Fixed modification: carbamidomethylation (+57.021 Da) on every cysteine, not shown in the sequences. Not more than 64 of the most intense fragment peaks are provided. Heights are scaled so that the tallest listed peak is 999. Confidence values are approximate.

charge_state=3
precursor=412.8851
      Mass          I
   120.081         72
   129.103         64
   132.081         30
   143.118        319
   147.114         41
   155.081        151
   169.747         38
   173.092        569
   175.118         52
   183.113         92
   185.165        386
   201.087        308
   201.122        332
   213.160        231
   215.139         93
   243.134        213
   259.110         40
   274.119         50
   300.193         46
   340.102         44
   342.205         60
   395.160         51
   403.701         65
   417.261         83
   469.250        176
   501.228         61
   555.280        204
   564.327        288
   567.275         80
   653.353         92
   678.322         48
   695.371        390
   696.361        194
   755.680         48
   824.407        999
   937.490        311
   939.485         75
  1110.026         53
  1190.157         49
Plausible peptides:
1. AEVLEMFNRK: firm
PTMs: none
Molecular formula: C54H89N15O16S
Mass error: +0.2 ppm
Matched intensity: 67%
Backbone bonds with an ion: 7 of 9
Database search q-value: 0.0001
Stretches of unproven order: A1-E2, N8-R9
Fragment assignments: 147.114 [y1], 417.261 [y3], 564.327 [y4], 695.371 [y5], 824.407 [y6], 937.490 [y7], 469.250 [y7^2+], 201.087 [b2], 129.103 [y1-18], 403.701 [y6-18^2+], 173.092 [a2], 185.165 [int VL-28], 213.160 [int VL], 215.139 [int LE-28], 243.134 [int LE], 342.205 [int EVL], 120.081 [F immonium]

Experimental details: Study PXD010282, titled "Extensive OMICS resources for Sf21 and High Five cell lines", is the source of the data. Species listed for the study: Spodoptera frugiperda and Trichoplusia ni. Experimental condition: strain: High Five; material: cells; extract: tryptic peptides, high pH reversed-phase prefractionated; method: MaxQuant Andromeda peak list, HCD FTMS. The protease used was trypsin. Multiply charged fragments may be listed at their singly charged m/z, since the data were charge-deconvoluted.